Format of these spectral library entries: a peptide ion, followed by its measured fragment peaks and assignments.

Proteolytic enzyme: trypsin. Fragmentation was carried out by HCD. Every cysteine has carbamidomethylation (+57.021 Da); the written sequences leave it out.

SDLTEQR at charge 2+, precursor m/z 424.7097
101.071 18 imm(Q)
102.055 8 imm(E)
110.071 7
112.087 2 imm(R-NH3)
113.071 2
115.050 2
120.081 21
129.066 10
129.102 19
130.086 5
131.081 10
136.076 24
143.118 2
145.061 2
147.113 13
148.060 4
157.061 9
158.092 5 y1-NH3
159.076 12
159.113 15
160.060 2
165.102 11
171.113 4
173.092 4
175.071 7 a2
175.119 28 y1
178.320 10
181.097 3
187.108 8
187.144 11
197.128 4
200.139 2
201.123 5
203.066 9 b2
209.103 3
215.139 3
222.076 4
223.108 10
226.082 2
226.118 3
230.077 2
230.150 5
231.113 4
234.145 4
239.102 31
240.134 5
242.081 2
244.129 2
248.160 8
249.123 2
249.133 7
251.102 5
254.150 8
258.145 3
259.107 6
261.156 7
269.124 2
270.145 3
276.134 5
286.151 3 y2-NH3
287.651 5
303.177 12 y2
315.166 3 y5-NH3²⁺
332.193 7
341.109 4
359.119 3
360.199 9
361.244 3
364.710 3
376.194 3
381.213 8
390.177 2
398.240 100
408.188 3
431.261 5
432.220 10 y3
477.241 5
497.258 4
503.293 2
520.254 2
533.267 28 y4
545.348 2
556.283 3
557.267 2
574.294 41
590.314 8
601.366 2
602.368 5
619.322 2
628.341 2 y5-H2O
631.316 2
633.330 10
646.351 14 y5
685.325 2
689.401 7
701.346 4
719.357 11
746.422 5
748.366 2
761.376 2 y6
Est. probability: 99%

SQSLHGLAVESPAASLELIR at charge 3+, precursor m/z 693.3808
157.097 5 int SP-CO
169.097 16 int PA
175.119 21 y1
178.317 10
185.092 8 int SP
185.165 7
199.071 6 b2-NH3
199.180 11 int LI-CO
201.123 6 int SL
202.082 9
203.102 28
213.160 6
216.098 8 b2
221.128 14
226.118 13
227.175 8 int LI
229.118 7 int VE
231.097 56
240.134 10 int PAA
254.150 8 int ASL-H2O
256.129 8 int SPA
272.160 4 int ASL
288.203 4 y2
311.208 6
327.166 7 int SPAA
343.234 7
344.181 24
401.287 11 y3
403.230 7
433.248 7
443.250 7
472.267 9
476.285 5 y9-H2O²⁺
485.290 44 y9²⁺
516.314 9
528.806 8 y10²⁺
530.329 26 y4
543.811 5
553.272 11 b5
555.281 5 b11²⁺
579.324 4
581.353 12
585.303 5
601.325 5
610.293 8 b6
615.382 11
617.658 11
643.413 24 y5
645.357 5
658.838 5
695.382 5 a7
703.391 8
723.378 25 b7
730.409 6
730.445 68 y6
737.872 32
766.420 5 a8
776.404 5 b8-H2O
794.415 65 b8
801.482 78 y7
810.399 8
819.404 70
832.434 16
845.435 22
860.444 10
860.899 9
865.488 4 a9
868.938 42
872.519 58 y8
877.457 6
893.483 43 b9
917.442 9
917.942 11
918.358 14
925.480 30
931.484 9
943.526 19
958.519 26
966.974 6
969.571 100 y9
979.501 24
990.495 6
1001.543 18
1022.524 35 b10
1047.513 17
1056.603 30 y10
1086.612 10
1091.540 29 b11-H2O
1109.557 36 b11
1114.627 6
1122.499 5
1139.532 33
1159.602 9
1167.634 4 y11-H2O
1185.644 14 y11
1201.640 9
1288.653 5
1316.667 10
1387.703 5
1474.735 10
Est. probability: 99%

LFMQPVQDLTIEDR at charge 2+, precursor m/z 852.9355
149.074 4
169.133 2 int PV-CO
171.113 1
175.119 5 y1
178.314 2
178.321 5
197.128 2 int PV
233.165 15 a2
243.079 1
251.121 2 int FM-CO
254.150 2
260.106 11 int MQ
261.159 27 b2
272.172 1
279.116 2 int FM
290.146 3 y2
325.187 3 int QPV
347.178 2
392.200 5 b3
407.174 4 int FMQ
409.226 5
419.188 4 y3
435.169 2
440.214 2 int PVQD
482.308 3
487.255 1
520.258 3 b4
532.272 2 y4
553.297 1 int PVQDL
553.345 3
593.309 7 y10²⁺
624.382 4
633.320 5 y5
648.333 8 y11-H2O²⁺
705.340 2
737.466 1
746.403 8 y6
758.386 2
824.498 2
861.430 10 y7
887.445 2
953.541 1
972.463 2 y8-NH3
989.488 11 y8
1011.498 1
1040.572 2
1058.052 1
1088.556 6 y9
1103.567 1
1167.596 1 y10-H2O
1168.586 3 y10-NH3
1185.609 100 y10
1275.602 1
1295.656 1 y11-H2O
1296.642 6 y11-NH3
1313.666 6 y11
1444.706 6 y12
1515.761 5
Est. probability: 99%